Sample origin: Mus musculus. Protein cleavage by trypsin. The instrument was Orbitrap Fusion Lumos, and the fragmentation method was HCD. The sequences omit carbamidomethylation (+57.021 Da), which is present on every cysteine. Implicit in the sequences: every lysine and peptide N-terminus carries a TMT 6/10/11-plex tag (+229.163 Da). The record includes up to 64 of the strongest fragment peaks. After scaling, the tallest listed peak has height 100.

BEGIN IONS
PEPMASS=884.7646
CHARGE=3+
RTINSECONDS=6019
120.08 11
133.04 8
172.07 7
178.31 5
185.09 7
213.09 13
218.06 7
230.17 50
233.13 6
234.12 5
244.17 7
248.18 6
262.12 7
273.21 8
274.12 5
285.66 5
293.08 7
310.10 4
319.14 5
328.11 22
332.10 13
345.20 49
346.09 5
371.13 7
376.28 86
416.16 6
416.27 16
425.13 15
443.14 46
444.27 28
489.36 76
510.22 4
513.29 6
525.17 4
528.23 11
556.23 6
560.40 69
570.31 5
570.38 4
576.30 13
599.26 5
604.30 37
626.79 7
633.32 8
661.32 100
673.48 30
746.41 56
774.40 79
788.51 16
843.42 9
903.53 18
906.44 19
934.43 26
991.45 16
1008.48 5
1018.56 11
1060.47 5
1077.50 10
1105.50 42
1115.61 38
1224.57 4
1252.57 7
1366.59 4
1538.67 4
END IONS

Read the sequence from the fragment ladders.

Precursor neutral mass is 2651.272 Da (m/z 884.7646, charge state 3+).

y series | from C-terminus | start H2O + H+ (19.018):
y1 376.28: +357.26 = K(+229.16)
y2 489.36: +113.08 = L/I
y3 560.40: +71.04 = A
y4 673.48: +113.08 = L/I
y5 788.51: +115.03 = D
y6 903.53: +115.02 = D
y7 1018.56: +115.03 = D
y8 1115.61: +97.05 = P
The whole peptide (MH+) lies 1536.67 above the last y ion, matching an unresolved gap

From the N-terminus, the b series, with one proton (1.007) as its origin:
b1 345.20: +344.19 = D with the terminal +229.16
b2 444.27: +99.07 = V
b3 604.30: +160.03 = C(+57.02)
b4 661.32: +57.02 = G
b5 774.40: +113.08 = L/I
b6 934.43: +160.03 = C(+57.02)
b7 991.45: +57.02 = G
b8 1105.50: +114.05 = N
b9 1252.57: +147.07 = F
b10 1366.59: +114.02 = N

Across the two ladders, b 1366.59 to the complement of y 1115.61: 171.09 = an unresolved gap

Reading, N- to C-terminus: DVCGLCGNFN[171.09 Da]PDDDLALK (unresolved stretches are given as masses). I and L are not distinguished.

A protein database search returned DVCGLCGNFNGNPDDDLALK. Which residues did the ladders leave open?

The gap of 171.09 is GN, calculated 171.064.
The peptide's calculated mass is 2651.273 Da.

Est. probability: 0.99
Peak assignments: 120.08 [imm. F], 133.04 [imm. C(cam)], 172.07 [int. GN], 185.09 [int. PD-CO], 213.09 [int. PD], 218.06 [int. CG], 230.17 [tag ion], 234.12 [int. NF-CO], 262.12 [int. NF], 319.14 [int. GNF], 328.11 [int. PDD], 332.10 [int. CGN], 345.20 [b1+], 346.09 [int. DDD], 376.28 [y1+], 416.27 [a2+], 443.14 [int. PDDD], 444.27 [b2+], 489.36 [y2+], 556.23 [int. PDDDL], 560.40 [y3+], 576.30 [a3+], 604.30 [b3+], 633.32 [a4+], 661.32 [b4+], 673.48 [y4+], 746.41 [a5+], 774.40 [b5+], 788.51 [y5+], 903.53 [y6+], 906.44 [a6+], 934.43 [b6+], 991.45 [b7+], 1018.56 [y7+], 1077.50 [a8+], 1105.50 [b8+], 1115.61 [y8+], 1224.57 [a9+], 1252.57 [b9+], 1366.59 [b10+]